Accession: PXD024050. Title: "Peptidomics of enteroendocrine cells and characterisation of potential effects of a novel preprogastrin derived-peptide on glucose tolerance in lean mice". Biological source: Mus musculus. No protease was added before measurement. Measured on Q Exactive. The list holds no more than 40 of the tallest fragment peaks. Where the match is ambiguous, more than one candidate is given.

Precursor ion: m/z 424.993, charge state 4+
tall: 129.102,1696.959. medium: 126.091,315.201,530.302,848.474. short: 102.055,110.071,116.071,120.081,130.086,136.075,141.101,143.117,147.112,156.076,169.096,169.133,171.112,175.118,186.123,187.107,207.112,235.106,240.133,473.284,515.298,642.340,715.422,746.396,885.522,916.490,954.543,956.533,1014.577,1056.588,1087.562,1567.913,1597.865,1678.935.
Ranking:
* VSEKTPVSEKTPVPAK - 90%
Modified residues: none
Calculated mass: 1695.9407 Da
Explained intensity: 27%
Bond coverage: 6 of 15
Source protein: Ladinin-1 (Lad1, P57016)
Residues: 183-198
Species: Mus musculus
Measured neutral mass: 1695.943 Da
Ions assigned: y1-18 (129.102) | y3 (315.201) | y1 (147.112) | b6 (642.340) | y15 (1597.865) | y9 (956.533) | y1-17 (130.086) | imm. E (102.055) | b2 (187.107) | b2-18 (169.096)